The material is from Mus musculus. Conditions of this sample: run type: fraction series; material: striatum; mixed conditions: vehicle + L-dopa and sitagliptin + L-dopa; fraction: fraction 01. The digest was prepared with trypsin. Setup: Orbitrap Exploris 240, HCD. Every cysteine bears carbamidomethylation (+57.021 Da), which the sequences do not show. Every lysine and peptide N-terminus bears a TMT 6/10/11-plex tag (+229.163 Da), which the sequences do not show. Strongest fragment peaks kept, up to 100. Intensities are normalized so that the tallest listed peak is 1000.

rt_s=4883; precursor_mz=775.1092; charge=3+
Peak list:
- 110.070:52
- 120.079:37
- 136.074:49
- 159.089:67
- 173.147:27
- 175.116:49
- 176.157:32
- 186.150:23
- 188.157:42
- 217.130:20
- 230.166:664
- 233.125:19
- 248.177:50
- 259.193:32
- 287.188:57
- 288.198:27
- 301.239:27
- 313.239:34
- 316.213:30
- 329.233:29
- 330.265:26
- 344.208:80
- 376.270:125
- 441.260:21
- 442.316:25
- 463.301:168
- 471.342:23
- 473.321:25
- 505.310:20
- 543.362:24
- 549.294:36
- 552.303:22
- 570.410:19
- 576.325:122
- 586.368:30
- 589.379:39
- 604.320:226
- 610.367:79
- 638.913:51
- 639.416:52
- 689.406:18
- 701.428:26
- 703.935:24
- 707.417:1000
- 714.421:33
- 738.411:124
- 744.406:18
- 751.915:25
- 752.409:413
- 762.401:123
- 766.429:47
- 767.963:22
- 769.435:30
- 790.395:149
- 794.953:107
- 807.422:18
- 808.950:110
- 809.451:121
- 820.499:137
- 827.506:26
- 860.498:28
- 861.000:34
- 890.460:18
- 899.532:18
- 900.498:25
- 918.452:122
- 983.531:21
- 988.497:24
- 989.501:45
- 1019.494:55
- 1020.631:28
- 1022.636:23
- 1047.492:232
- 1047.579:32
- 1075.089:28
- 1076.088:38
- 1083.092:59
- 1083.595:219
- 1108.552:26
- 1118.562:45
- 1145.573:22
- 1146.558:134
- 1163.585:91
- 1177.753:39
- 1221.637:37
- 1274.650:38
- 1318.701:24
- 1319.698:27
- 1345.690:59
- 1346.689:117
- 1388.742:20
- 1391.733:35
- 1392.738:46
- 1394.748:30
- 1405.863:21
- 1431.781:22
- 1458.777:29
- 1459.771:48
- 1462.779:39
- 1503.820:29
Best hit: GGPYWQEVKIPFSK (99%)
Mods: only the fixed ones
Theoretical neutral mass: 2322.3345 Da
Precursor mass error: -12.3 ppm
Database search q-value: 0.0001
Protein match: Complex I intermediate-associated protein 30, mitochondrial (Ndufaf1, Q9CWX2)
Residues: 246-259
Protein's organism: Mus musculus
Stretches of unproven order: none
Assigned peaks:
  707.42 y4
  230.17 intact tag
  752.41 b9^2+
  1047.49 b7
  604.32 b4
  463.30 y2
  790.40 b5
  820.50 y5
  1146.56 b8
  376.27 y1
  762.40 a5
  576.33 a4
  918.45 b6
  809.45 b10^2+ 13C
  808.95 b10^2+
  344.21 b2
  610.37 y3
  159.09 W immonium
  287.19 b1
  1019.49 a7
  639.42 y7^2+ 13C
  638.91 y7^2+
  136.07 Y immonium
  1118.56 a8
  1177.75 y6
  589.38 y6^2+
  120.08 F immonium
  861.00 y10^2+ 13C
  714.42 internal QEVK
  259.19 a1
  316.21 a2
  586.37 internal EVK
  769.44 p-NH3^3+
  1503.82 b9
  860.50 y10^2+
  471.34 internal KI
  1405.86 y8
  441.26 b3
  570.41 internal VKI
  689.41 y4-H2O
  890.46 a6